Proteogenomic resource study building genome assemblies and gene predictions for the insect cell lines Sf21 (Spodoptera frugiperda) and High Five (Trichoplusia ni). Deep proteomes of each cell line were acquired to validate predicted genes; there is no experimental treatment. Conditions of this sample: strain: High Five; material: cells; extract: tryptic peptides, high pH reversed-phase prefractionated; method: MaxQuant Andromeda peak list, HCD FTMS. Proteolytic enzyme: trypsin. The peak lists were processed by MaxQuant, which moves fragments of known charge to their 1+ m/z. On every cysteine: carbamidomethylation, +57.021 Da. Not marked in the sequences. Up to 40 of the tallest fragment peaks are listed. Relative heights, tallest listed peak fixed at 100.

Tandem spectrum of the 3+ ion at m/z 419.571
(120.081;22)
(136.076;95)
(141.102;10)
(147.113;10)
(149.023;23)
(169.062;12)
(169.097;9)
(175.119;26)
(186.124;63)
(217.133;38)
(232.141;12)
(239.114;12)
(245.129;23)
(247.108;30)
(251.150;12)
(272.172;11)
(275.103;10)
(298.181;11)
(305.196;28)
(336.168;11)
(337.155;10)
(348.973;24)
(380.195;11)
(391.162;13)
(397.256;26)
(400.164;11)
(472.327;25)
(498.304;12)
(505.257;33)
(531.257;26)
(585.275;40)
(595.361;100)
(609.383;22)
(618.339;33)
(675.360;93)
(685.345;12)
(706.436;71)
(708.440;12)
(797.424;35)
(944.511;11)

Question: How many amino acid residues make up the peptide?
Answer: The peptide has 11 residues.

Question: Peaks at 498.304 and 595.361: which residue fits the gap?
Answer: Subtraction gives 97.057, which matches the residue mass of proline (P) (97.053).

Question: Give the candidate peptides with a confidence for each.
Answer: QYGSILPTHLK - very strong

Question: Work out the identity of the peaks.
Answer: y1 at 147.113; y3 at 397.256; y4 at 498.304; y5 at 595.361; y5++ at 298.181; y6 at 708.440; b2-NH3 at 275.103; b5-H2O at 531.257; int. PTH at 336.168; imm Y at 136.076

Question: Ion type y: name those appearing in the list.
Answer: y1, y3, y4, y5 and y6.